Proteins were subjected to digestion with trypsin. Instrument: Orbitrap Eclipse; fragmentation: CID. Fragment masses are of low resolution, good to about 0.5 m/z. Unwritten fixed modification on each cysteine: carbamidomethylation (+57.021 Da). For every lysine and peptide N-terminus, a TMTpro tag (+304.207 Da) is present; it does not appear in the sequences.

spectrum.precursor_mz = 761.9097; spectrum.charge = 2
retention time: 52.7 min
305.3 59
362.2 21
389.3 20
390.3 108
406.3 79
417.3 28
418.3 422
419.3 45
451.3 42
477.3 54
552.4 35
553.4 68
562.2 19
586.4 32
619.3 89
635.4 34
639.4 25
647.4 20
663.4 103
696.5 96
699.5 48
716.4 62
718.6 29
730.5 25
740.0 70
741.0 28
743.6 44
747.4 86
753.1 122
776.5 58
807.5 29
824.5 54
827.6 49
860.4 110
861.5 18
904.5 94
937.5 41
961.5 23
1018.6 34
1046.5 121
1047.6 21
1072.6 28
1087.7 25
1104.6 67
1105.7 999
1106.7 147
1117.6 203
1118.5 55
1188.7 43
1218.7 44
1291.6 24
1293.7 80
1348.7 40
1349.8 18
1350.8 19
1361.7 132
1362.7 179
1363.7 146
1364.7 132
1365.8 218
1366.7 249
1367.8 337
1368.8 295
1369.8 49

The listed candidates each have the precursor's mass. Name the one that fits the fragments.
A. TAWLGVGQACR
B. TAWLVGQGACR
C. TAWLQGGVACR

(C)
Matching the b and y ions to the spectrum gives 10 for A, 10 for B and 15 for C.

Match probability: 99%
Fragment matches:
y3-NH3 389.3
b2 477.3
y6 619.3
a3 635.4
b3 663.4
y7 747.4
p-H2O^2 753.1
b4 776.5
y8 860.4
y8 iso1 861.5
b5 904.5
b6 961.5
b7 1018.6
y9 1046.5
y9 iso1 1047.6
y10 1117.6
y10 iso1 1118.5
b9 1188.7
b10 1348.7
b10 iso1 1349.8